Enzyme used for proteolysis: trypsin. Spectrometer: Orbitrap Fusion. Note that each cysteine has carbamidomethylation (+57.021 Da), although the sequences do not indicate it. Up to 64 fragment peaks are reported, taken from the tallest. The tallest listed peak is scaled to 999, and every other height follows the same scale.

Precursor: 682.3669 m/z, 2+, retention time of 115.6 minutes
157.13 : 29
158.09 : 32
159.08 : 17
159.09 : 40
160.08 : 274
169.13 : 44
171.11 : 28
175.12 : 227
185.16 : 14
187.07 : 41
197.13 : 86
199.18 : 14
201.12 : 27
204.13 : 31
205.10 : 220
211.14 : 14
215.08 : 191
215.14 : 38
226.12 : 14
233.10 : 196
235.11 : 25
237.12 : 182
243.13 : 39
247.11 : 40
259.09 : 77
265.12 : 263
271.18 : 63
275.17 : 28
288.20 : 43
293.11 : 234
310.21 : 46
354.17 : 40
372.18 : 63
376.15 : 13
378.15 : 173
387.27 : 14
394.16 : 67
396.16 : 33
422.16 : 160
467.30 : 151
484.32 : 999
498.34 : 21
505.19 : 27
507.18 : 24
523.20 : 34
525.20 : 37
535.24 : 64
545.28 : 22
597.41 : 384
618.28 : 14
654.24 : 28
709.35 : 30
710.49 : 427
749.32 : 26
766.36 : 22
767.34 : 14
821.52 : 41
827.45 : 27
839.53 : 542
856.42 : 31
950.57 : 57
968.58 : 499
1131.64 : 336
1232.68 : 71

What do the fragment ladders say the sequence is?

Neutral precursor mass: 1362.719 Da, from m/z 682.3669 at charge 2+.

In the y series, reading runs from the C-terminus and begins at water plus a proton (19.018):
y1 175.12: +156.10 = R
y2 288.20: +113.08 = L/I
y3 387.27: +99.07 = V
y4 484.32: +97.05 = P
y5 597.41: +113.09 = L/I
y6 710.49: +113.08 = L/I
y7 839.53: +129.04 = E
y8 968.58: +129.05 = E
y9 1131.64: +163.06 = Y
y10 1232.68: +101.04 = T
Interval from the last y ion to the full peptide (MH+): 131.05 = M

b ions read from the N-terminal end; the starting point is a proton (1.007):
b2 233.10: +232.09 = possibly M + T (order not shown)
b3 396.16: +163.06 = Y
b4 525.20: +129.04 = E
b5 654.24: +129.04 = E

This spectrum was matched to MTYEELIPVIR, which has a computed mass of 1362.722 Da. Telling L from I takes more than these masses.

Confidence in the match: high
Fragment matches:
mz,ion
175.12,y1
288.20,y2
387.27,y3
484.32,y4
597.41,y5
710.49,y6
839.53,y7
968.58,y8
1131.64,y9
1232.68,y10
233.10,b2
396.16,b3
525.20,b4
654.24,b5
158.09,y1-NH3
271.18,y2-NH3
467.30,y4-NH3
821.52,y7-H2O
950.57,y8-H2O
215.08,b2-H2O
378.15,b3-H2O
749.32,b6-H2O
205.10,a2
169.13,int. PV-CO
197.13,int. PV
211.14,int. IP
215.14,int. EL-CO
237.12,int. TY-CO
243.13,int. EL
247.11,int. TY-H2O
259.09,int. EE
265.12,int. TY
293.11,int. YE
310.21,int. IPV
354.17,int. EEL-H2O
372.18,int. EEL
376.15,int. TYE-H2O
394.16,int. TYE
422.16,int. YEE
523.20,int. TYEE
535.24,int. YEEL